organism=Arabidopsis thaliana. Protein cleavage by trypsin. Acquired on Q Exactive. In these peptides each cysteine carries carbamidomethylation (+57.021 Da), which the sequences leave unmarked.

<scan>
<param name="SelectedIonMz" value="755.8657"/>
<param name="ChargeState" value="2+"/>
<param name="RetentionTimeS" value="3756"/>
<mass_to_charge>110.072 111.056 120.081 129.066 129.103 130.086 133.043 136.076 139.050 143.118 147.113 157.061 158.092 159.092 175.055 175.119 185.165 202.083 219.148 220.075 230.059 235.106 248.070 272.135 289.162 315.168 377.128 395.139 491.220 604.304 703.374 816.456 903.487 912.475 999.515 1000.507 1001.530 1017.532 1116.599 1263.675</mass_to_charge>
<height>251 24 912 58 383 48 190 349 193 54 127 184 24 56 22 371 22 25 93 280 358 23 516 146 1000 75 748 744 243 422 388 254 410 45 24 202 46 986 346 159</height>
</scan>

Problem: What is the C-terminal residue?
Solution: R, arginine.

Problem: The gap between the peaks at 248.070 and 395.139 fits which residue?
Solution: The step is 147.069; phenylalanine (F) has residue mass 147.068 and matches it.

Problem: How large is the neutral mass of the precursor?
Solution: 1509.717 Da, the result of (m/z minus 1.00728) times 2.

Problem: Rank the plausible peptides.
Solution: {"CSFVNSLVLSDNR": "90%"}

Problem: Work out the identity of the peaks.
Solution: F immonium (120.08) | a1 (133.04) | y1-NH3 (158.09) | y1 (175.12) | internal NS (202.08) | a2 (220.08) | b2-H2O (230.06) | internal SF (235.11) | b2 (248.07) | y2-NH3 (272.14) | y2 (289.16) | internal NSL (315.17) | b3-H2O (377.13) | b3 (395.14) | y4 (491.22) | y5 (604.30) | y6 (703.37) | y7 (816.46) | y8 (903.49) | y9-H2O (999.52) | y9-NH3 (1000.51) | y9 (1017.53) | y10 (1116.60) | y11 (1263.68)

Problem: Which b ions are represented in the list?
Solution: b2 and b3.

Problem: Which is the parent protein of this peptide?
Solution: Inactive LRR receptor-like serine/threonine-protein kinase BIR2 (BIR2, Q9LSI9), residues 150 to 162; the same sequence is also encoded elsewhere (other genes: 2).

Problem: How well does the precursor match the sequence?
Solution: Using the theoretical m/z of 755.8696, one obtains an error of -5.1 ppm.

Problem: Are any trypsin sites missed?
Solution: It has none.